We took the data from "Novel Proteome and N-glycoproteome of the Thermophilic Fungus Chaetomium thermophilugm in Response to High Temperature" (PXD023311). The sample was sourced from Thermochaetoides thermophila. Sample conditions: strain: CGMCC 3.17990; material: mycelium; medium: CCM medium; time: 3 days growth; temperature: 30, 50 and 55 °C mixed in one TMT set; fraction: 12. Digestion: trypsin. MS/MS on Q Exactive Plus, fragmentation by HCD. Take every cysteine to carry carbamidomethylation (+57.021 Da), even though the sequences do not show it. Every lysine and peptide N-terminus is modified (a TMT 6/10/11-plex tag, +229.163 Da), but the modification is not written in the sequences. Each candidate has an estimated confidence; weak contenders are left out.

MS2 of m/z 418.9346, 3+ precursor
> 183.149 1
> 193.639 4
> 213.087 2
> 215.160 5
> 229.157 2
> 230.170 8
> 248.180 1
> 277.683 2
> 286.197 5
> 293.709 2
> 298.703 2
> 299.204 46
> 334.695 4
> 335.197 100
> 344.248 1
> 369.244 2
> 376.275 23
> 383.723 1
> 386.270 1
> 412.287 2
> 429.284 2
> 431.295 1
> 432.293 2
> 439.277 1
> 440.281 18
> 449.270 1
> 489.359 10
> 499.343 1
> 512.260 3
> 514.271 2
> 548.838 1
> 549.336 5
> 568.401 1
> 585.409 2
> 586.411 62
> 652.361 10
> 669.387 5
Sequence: RAPDPLK
Match probability: 0.99
Chemical formula: C51[13C]8H101N13[15N]2O14 | Calculated monoisotopic mass: 1253.7862 Da | Source protein: peptidylprolyl isomerase (CTHT_0030680, G0S447) | Location: 868-874 | Protein's organism: Chaetomium thermophilum | Observed mass: 1253.782 Da
Explained peaks: b4(2+) = 335.197; y3 = 586.411; y1 = 376.275; b2-NH3 = 440.281; b4-NH3 = 652.361; y2 = 489.359; intact tag = 230.170; b4 = 669.387; b1(2+) = 193.639; b2(2+) = 229.157; b3(2+) = 277.683; internal-PD = 213.087; y3(2+) = 293.709; b1 = 386.270; b5(2+) = 383.723; y3-H2O = 568.401